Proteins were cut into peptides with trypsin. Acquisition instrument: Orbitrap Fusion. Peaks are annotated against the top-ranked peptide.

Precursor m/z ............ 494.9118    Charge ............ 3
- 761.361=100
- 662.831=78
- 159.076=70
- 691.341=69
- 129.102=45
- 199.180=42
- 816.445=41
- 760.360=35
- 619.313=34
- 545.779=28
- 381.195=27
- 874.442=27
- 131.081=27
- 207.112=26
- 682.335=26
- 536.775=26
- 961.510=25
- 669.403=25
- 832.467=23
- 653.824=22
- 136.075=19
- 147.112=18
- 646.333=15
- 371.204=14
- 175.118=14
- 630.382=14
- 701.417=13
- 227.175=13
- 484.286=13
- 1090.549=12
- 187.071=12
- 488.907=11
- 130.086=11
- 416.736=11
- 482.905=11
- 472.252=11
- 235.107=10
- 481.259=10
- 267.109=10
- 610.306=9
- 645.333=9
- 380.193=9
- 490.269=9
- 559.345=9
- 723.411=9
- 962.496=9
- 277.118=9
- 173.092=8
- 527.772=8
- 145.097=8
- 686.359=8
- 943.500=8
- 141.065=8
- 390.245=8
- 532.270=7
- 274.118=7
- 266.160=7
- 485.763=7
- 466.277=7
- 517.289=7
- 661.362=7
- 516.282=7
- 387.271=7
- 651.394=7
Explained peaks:
y1	147.11
y3	371.20
y4	484.29
y6	669.40
y7	832.47
y7^2+	416.74
y8	961.51
y8^2+	481.26
y9	1090.55
y9^2+	545.78
y10^2+	619.31
y11^2+	662.83
y12^2+	691.34
b2	159.08
y1-18	129.10
y1-17	130.09
y2-18	266.16
y4-18	466.28
y6-18	651.39
y8-18	943.50
y8-18^2+	472.25
y9-18^2+	536.78
y10-18^2+	610.31
y11-18^2+	653.82
y12-18^2+	682.34
b2-18	141.07
a2	131.08
parent-18^3+	488.91
internal SF-28	207.11
internal SF	235.11
internal FE	277.12
imm. Y	136.08
Possible identities: {"TGSFEEYGKLSHK": "firm"}
Intensity explained: 58%
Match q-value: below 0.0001
Source protein: Cysteine--tRNA ligase (cysS, A0ABV2G3A3)
Taxon: Enterocloster citroniae
Order not fixed by the main ion series: G8-K9, S11-H12
Looks chimeric with: ATDAAVEAIK, 2+, precursor 494.77. Ions: b2 173.09, y5 559.35, y6 630.38, y7 701.42, y8 816.45